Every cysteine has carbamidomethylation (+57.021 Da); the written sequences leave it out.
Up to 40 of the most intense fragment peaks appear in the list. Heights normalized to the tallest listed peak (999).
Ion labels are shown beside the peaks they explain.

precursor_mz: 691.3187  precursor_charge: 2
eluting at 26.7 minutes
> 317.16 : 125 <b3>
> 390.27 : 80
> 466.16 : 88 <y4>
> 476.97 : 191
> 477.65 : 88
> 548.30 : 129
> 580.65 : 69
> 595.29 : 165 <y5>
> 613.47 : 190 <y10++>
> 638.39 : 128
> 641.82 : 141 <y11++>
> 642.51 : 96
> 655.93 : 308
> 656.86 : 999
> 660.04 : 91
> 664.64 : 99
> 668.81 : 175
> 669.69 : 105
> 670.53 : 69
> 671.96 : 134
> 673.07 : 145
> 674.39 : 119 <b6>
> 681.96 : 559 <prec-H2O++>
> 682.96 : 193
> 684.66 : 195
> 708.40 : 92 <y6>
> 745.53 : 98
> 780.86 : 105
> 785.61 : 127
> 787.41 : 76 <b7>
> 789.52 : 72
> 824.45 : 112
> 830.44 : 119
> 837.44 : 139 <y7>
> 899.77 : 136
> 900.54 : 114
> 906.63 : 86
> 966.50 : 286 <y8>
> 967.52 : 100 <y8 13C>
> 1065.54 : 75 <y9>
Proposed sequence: VGCVEEIEFN(deam)GK (0.95)
Elemental formula: C59H92N14O22S
Monoisotopic mass: 1380.6231 Da
Error: -0.2 ppm
Matched intensity: 34%
Bond coverage: 8 of 11
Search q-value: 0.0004
Measured neutral mass: 1380.623 Da

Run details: The sample was prepared from Eubacterium limosum. The sample: strain: ATCC 8486; material: cells; medium: defined medium with 50 mM proline betaine; treatment: growth substrate proline betaine. Protease for the digest: trypsin. Note that the instrument was Orbitrap Fusion. Low-resolution MS/MS; allow 0.5 m/z on fragment masses.